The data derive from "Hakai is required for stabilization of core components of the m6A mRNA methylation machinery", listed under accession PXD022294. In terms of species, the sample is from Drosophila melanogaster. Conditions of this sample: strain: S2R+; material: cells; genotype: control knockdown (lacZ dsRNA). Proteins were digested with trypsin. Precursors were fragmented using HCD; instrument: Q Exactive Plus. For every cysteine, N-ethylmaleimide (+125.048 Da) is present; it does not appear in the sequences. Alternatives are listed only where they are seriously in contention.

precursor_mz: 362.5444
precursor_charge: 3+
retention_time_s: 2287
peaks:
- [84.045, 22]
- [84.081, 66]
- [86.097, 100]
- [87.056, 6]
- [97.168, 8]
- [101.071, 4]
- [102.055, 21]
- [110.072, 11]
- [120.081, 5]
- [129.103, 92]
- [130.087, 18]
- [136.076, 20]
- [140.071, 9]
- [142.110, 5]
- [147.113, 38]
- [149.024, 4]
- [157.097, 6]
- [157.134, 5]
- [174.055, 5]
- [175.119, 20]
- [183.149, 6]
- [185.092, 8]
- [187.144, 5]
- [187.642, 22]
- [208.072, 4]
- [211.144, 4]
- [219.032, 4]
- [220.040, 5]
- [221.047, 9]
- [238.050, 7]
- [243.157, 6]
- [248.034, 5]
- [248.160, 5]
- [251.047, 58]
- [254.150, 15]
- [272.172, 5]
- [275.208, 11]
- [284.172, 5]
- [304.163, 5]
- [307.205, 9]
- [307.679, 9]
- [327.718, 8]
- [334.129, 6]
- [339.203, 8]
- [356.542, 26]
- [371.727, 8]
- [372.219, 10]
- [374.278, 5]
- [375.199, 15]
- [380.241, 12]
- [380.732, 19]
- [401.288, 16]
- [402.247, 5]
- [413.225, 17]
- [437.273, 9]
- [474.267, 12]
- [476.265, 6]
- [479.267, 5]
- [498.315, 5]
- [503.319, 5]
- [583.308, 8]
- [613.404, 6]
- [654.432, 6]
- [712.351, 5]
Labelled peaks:
- 147.113: y1
- 275.208: y2
- 374.278: y3
- 187.642: y3++
- 503.319: y4
- 380.732: y6++
- 437.273: y7++
- 583.308: b5
- 712.351: b6
- 129.103: y1-H2O
- 130.087: y1-NH3
- 243.157: y4-H2O++
- 307.679: y5-H2O++
- 371.727: y6-H2O++
- 372.219: y6-NH3++
- 84.045: a1
- 185.092: a2
- 356.542: precursor-H2O+++
- 84.081: immonium K-NH3
- 86.097: immonium L/I
- 101.071: immonium Q
- 102.055: immonium E
Best candidate: [Gln->pyro-Glu]-QTLKEEVKK, 0.99
Modifications: cyclisation to pyroglutamate on the N-terminus; Elemental formula: C48H84N12O16; Calculated mass: 1084.6128 Da; Mass error: -1.3 ppm; Matched intensity: 57%; Backbone bonds with an ion: 6 of 8; Protein: Dual E2 ubiquitin-conjugating enzyme/E3 ubiquitin-protein ligase BIRC6 (Bruce, A0A0B4KG50); Order taken from the database: Q1-T2, K4-E5